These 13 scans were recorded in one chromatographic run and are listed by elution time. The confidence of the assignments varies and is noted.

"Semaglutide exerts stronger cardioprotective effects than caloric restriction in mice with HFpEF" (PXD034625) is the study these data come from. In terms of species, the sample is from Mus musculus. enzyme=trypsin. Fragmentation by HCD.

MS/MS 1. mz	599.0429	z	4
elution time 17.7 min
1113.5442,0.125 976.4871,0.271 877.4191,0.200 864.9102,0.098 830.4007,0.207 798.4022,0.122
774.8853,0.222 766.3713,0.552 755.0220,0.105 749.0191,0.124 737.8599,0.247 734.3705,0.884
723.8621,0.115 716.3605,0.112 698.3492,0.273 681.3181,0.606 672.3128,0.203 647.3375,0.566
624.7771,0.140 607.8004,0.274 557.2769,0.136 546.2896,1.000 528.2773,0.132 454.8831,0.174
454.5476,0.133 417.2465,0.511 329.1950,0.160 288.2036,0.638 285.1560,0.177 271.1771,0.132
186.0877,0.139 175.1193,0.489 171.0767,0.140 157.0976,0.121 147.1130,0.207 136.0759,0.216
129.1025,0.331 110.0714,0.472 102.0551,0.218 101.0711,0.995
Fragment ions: no ion series assigned
Top hit: unidentified

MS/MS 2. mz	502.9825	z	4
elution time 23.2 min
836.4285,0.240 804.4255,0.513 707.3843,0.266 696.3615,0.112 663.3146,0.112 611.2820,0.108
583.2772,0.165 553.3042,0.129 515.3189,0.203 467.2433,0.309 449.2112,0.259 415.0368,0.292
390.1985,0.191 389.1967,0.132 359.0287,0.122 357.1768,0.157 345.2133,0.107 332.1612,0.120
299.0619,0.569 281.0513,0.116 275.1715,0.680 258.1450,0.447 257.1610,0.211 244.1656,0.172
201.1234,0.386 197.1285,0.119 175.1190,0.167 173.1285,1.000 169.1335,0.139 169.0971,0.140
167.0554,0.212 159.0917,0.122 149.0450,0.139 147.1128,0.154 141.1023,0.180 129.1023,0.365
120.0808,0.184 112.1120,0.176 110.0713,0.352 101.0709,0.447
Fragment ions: no ion series assigned
Top hit: not identified

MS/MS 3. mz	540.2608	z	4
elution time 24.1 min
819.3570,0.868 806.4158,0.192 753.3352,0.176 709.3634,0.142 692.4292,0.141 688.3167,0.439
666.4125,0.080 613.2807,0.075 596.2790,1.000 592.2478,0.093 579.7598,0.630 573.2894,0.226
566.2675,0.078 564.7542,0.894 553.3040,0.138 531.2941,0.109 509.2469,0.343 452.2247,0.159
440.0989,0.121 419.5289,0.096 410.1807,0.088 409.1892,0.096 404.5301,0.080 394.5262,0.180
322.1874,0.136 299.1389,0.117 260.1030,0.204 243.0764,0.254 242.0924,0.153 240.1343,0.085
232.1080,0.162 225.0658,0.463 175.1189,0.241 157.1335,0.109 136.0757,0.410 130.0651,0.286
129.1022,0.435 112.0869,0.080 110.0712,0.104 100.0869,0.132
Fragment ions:
y1 175.12
y4 452.22
y5 509.25
y6 596.28
y7 709.36
y8 806.42
b3 440.10
b10(2+) 579.76
imm R-NH3 112.09
imm Y 136.08
Top hit: KEEPPSLRPAPPPISGGGYR with an iron(III) ion in place of three protons (+52.911 Da) (unlocalised)
Match confidence: tentative

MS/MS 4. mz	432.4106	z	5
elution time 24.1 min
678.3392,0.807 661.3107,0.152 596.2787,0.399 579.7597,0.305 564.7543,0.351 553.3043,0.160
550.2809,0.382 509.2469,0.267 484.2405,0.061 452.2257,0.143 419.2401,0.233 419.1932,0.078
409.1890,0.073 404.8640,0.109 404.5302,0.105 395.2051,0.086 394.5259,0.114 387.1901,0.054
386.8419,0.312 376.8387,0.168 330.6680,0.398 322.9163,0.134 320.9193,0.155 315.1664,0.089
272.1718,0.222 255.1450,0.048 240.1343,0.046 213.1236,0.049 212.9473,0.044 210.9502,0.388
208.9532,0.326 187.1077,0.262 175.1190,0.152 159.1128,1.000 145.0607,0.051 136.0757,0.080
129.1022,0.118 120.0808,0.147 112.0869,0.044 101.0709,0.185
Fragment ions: no ion series assigned
Top hit: not identified

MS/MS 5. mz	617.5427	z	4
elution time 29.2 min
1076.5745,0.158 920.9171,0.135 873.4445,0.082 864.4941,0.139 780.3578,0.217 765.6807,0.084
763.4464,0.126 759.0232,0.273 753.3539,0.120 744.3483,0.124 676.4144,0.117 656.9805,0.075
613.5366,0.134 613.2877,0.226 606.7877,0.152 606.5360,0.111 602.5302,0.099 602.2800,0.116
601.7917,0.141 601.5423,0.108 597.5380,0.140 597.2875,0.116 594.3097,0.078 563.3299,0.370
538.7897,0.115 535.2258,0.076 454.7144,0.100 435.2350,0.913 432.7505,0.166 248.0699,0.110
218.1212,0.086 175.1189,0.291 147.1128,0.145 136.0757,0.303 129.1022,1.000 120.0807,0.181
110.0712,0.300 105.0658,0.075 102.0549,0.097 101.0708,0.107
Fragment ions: no ion series assigned
Top hit: unassigned

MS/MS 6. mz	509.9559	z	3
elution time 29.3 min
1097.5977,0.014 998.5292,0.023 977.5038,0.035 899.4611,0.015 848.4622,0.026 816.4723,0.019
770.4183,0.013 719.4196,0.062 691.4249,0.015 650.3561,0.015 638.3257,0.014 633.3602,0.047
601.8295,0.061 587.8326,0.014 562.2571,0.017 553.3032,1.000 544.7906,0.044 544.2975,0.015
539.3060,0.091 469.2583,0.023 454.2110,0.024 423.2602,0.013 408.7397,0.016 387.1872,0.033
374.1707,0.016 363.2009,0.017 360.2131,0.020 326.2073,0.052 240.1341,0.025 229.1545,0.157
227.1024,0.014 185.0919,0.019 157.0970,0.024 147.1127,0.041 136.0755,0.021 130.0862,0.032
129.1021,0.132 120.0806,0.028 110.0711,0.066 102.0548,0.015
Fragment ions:
y2 229.15
y3 326.21
y4 423.26
b3 387.19
b8(2+) 469.26
b10(2+) 553.30
b11(2+) 601.83
b12(2+) 650.36
b2-H2O 240.13
b3-H2O(2+) 185.09
b10-H2O(2+) 544.30
b10-NH3(2+) 544.79
EP internal 227.10
PAPP internal 363.20
imm E 102.05
Top hit: KEEPPSLRPAPPPI
Match confidence: fairly confident

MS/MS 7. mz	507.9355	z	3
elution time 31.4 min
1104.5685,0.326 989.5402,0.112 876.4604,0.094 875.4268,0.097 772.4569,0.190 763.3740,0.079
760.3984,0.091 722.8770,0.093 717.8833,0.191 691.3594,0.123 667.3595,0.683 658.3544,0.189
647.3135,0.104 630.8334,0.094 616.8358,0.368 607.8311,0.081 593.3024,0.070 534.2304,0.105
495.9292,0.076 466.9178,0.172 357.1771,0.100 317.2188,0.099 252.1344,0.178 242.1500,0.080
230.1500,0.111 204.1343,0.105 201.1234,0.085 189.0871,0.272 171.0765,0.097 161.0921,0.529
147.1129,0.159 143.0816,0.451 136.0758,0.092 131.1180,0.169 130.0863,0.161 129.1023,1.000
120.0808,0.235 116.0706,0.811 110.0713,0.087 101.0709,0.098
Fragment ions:
y1 147.11
y2 230.15
y6 763.37
y7 876.46
y8 989.54
y9 1104.57
y10(2+) 616.84
y11(2+) 667.36
y12(2+) 717.88
b2 189.09
y1-H2O 129.10
y1-NH3 130.09
y10-H2O(2+) 607.83
y11-H2O(2+) 658.35
b2-H2O 171.08
a2 161.09
FRDD internal 534.23
imm F 120.08
Top hit: STTKDLLFRDDT(-18.01)K
Match confidence: tentative
Alternative assignments: STTKDLLFRD(-18.01)DTK (doubtful); STTKDLLFRDD(-18.01)TK (doubtful)
Too few site-determining ions to place the modification firmly.

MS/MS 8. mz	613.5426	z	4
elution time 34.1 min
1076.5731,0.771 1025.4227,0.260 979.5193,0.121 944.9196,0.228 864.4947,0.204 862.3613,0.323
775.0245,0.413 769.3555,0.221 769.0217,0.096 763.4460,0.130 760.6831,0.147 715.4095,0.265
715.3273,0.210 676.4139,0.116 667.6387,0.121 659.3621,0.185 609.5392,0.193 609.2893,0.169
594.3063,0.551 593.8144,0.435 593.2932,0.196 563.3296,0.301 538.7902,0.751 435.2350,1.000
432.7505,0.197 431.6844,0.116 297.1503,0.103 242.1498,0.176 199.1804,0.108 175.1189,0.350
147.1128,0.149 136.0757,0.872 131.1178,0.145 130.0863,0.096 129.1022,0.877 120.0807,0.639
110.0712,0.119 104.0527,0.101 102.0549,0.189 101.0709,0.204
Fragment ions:
y1 175.12
y3 435.24
y4 563.33
y5 676.41
y6 763.45
y7 864.49
y7(2+) 432.75
y8 979.52
y9 1076.57
y9(2+) 538.79
y11(2+) 659.36
y20(3+) 775.02
b17(2+) 944.92
y10-H2O(2+) 593.81
y10-NH3(2+) 594.31
precursor-NH3(4+) 609.29
IQ internal 242.15
imm Q 101.07
imm E 102.05
imm M 104.05
imm Y 136.08
precursor-NH3(4+) M+1 609.54
Top hit: KGGETSEMYLIQPDTSIKPYR, carrying a calcium ion in place of two protons (+37.947 Da) at an undetermined site
Match confidence: fairly confident

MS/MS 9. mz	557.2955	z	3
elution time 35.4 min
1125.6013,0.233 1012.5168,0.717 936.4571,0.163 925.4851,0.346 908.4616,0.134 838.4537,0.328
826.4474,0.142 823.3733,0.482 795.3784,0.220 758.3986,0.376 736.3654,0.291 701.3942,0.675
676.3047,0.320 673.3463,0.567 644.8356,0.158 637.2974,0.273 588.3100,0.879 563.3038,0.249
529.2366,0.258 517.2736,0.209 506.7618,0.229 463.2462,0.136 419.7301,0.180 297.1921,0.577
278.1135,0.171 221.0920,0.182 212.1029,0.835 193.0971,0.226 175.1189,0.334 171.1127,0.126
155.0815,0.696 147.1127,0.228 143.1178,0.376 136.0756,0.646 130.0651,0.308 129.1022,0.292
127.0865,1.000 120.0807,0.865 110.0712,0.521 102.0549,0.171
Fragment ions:
y1 175.12
y4 517.27
y5 588.31
y6 701.39
y7 838.45
y7(2+) 419.73
y8 925.49
y8(2+) 463.25
y9 1012.52
y9(2+) 506.76
y10 1125.60
y10(2+) 563.30
y11(2+) 644.84
y12(2+) 673.35
y14(2+) 758.40
b2 155.08
b3 212.10
y8-NH3 908.46
a2 127.09
GL-CO internal 143.12
GL internal 171.11
GY-CO internal 193.10
GY internal 221.09
imm E 102.05
imm H 110.07
imm Y 136.08
Top hit: GPGLGYLSSHIANVER
Match confidence: confident

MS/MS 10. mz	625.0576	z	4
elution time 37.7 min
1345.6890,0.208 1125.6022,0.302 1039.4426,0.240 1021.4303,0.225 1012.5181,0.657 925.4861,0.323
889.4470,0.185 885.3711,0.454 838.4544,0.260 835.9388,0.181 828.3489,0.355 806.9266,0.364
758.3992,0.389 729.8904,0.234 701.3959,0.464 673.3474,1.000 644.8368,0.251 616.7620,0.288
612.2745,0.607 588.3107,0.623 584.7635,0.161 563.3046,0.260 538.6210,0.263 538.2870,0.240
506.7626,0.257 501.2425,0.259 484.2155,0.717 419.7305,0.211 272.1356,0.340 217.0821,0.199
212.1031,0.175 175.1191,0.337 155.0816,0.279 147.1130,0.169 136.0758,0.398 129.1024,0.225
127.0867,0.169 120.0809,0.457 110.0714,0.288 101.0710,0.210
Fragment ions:
y1 175.12
y5 588.31
y6 701.40
y7 838.45
y7(2+) 419.73
y8 925.49
y9 1012.52
y9(2+) 506.76
y10 1125.60
y10(2+) 563.30
y11(2+) 644.84
y12 1345.69
y12(2+) 673.35
y13(2+) 729.89
y14(2+) 758.40
y15(2+) 806.93
y15(3+) 538.29
b2 272.14
b4 484.22
b5 612.27
b7 828.35
b8 885.37
b10 1039.44
b10-H2O 1021.43
GP-CO internal 127.09
GP internal 155.08
GPG internal 212.10
TD internal 217.08
imm Q 101.07
imm H 110.07
imm Y 136.08
y15(3+) M+1 538.62
Top hit: RDPDQTDGPGLGYLSSHIANVER
Match confidence: confident

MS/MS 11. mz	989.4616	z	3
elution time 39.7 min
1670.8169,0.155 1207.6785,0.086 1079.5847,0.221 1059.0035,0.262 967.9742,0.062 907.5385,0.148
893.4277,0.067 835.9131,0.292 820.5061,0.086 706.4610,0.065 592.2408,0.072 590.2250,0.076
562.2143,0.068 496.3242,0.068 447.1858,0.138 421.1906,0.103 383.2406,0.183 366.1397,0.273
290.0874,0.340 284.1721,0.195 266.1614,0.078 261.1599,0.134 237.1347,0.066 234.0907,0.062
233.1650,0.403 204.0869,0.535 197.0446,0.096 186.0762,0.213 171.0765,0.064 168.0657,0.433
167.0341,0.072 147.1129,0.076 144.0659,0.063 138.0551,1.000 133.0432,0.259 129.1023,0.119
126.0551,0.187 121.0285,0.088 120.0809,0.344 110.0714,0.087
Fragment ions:
y1 147.11
y2 284.17
y3 383.24
y4 496.32
y6 706.46
y8 820.51
y9 907.54
y11 1079.58
y12 1207.68
y16 1670.82
y16(2+) 835.91
y17(2+) 893.43
y20(2+) 1059.00
b2 261.16
b3 421.19
y1-H2O 129.10
y2-H2O 266.16
a2 233.17
VH internal 237.13
DPYA internal 447.19
PNTC(+47.98)K internal 592.24
imm H 110.07
imm F 120.08
imm C(cam) 133.04
Top hit: FLC(+57.02)TGGVDPYADPNTC(+47.98)KGDSGGPLIVHK
Match confidence: fairly confident

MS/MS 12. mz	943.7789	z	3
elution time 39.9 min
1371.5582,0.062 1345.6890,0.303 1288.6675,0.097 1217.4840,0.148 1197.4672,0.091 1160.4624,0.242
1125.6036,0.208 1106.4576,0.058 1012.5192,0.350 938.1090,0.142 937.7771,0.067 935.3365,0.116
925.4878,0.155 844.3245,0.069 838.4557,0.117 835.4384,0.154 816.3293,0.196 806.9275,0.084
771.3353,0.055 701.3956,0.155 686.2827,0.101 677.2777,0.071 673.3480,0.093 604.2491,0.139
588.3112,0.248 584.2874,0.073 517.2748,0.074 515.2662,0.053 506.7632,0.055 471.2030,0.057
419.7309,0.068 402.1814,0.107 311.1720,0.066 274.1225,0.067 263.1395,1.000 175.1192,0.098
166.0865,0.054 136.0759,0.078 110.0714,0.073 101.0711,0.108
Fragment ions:
y1 175.12
y4 517.27
y5 588.31
y6 701.40
y7 838.46
y7(2+) 419.73
y8 925.49
y9 1012.52
y9(2+) 506.76
y10 1125.60
y11 1288.67
y12 1345.69
y12(2+) 673.35
y15(2+) 806.93
y16(2+) 835.44
b4 604.25
b6 816.33
b9 1160.46
b10 1217.48
b12 1371.56
b12(2+) 686.28
b14(2+) 771.34
b12-H2O(2+) 677.28
precursor-H2O(3+) 937.78
precursor-NH3(3+) 938.11
imm Q 101.07
imm H 110.07
imm Y 136.08
Top hit: NW(+31.99)RDPDQTDGPGLGYLSSHIANVER
Match confidence: fairly confident

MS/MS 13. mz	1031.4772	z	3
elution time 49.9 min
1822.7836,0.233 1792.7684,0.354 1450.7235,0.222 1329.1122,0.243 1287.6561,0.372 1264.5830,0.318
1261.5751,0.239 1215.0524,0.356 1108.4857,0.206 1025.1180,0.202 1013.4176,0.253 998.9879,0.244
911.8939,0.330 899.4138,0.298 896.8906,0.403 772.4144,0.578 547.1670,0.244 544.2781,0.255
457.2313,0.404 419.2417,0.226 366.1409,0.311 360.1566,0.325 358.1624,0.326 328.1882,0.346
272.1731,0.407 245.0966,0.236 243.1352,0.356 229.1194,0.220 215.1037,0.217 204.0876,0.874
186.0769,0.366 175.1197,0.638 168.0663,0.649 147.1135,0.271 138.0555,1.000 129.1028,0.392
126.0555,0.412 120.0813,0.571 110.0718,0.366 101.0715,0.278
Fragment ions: no ion series assigned
Top hit: unidentified